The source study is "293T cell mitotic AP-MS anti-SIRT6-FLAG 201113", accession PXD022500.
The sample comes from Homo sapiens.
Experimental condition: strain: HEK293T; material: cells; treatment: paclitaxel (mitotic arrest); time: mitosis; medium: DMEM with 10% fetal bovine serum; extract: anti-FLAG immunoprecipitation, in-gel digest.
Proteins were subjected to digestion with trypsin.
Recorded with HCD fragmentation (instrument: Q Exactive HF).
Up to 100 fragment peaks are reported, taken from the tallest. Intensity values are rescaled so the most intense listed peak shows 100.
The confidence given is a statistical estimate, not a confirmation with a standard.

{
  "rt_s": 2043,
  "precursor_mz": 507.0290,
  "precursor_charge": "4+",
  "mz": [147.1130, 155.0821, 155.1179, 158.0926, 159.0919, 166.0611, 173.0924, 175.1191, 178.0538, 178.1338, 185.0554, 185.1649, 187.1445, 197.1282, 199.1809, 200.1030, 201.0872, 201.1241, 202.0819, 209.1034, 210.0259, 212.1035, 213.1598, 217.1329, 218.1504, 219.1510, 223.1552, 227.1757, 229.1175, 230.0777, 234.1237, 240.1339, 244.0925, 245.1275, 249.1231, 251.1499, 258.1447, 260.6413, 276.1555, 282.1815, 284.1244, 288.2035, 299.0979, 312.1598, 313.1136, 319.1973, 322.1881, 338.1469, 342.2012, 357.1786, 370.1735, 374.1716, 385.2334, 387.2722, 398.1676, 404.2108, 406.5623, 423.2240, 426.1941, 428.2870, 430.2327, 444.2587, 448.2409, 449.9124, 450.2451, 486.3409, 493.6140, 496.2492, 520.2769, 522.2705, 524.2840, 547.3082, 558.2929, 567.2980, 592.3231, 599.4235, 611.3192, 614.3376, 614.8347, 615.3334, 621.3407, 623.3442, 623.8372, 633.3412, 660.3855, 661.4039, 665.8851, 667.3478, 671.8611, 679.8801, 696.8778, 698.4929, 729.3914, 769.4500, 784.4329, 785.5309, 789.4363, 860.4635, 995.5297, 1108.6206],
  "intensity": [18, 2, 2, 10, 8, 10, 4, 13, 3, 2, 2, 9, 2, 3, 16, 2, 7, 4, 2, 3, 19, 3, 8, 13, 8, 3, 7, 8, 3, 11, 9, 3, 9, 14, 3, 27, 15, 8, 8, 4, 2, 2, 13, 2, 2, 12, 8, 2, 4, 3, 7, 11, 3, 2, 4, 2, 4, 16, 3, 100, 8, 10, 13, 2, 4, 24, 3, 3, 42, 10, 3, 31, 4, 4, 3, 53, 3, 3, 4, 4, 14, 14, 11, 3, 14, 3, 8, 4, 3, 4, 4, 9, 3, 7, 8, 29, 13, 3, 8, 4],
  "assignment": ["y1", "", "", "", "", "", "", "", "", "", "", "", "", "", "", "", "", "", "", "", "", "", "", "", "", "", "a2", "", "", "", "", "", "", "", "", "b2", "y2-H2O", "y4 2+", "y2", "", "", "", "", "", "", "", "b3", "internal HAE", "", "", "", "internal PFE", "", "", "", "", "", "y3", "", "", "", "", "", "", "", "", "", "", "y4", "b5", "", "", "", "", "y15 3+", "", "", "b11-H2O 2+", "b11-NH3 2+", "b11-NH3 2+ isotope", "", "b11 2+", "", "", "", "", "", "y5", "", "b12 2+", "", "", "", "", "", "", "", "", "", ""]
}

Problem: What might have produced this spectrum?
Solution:
1. LHAEAIKRDPNLFPFEK [secure, 99%]